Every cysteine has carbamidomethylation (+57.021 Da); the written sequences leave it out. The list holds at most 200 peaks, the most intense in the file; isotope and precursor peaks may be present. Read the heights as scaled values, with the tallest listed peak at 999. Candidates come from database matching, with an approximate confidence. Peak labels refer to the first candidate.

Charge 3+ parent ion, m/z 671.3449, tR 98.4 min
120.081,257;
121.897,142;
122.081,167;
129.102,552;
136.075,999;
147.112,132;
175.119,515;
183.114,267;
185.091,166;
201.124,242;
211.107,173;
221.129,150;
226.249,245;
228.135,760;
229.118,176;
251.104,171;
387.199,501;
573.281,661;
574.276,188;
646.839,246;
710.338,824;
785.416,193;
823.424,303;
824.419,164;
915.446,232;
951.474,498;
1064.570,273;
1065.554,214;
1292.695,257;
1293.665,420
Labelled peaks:
- Imm-Y, 136.075
- y1, 175.119
- internal-ID-CO, 201.124
- b2-NH3, 211.107
- b2, 228.135
- internal-ID, 229.118
- y3, 387.199
- y4, 573.281
- y10++, 646.839
- y5, 710.338
- y6, 823.424
- y7, 951.474
- y8, 1064.570
- y10, 1292.695
Hits:
1. LNTDYIDLLQIHWPDR (99%)
Theoretical neutral mass: 2011.0163 Da
Precursor mass error: -1.7 ppm
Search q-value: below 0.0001
Taxon: Solanum lycopersicum
Stretches of unproven order: L1-N2, T3-I6, D7-L8, P14-D15

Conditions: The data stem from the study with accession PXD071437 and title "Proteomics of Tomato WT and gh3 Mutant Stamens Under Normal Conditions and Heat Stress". Material from Solanum lycopersicum was analysed. Cleavage enzyme: trypsin. The mass spectrometer used for acquisition was Q Exactive.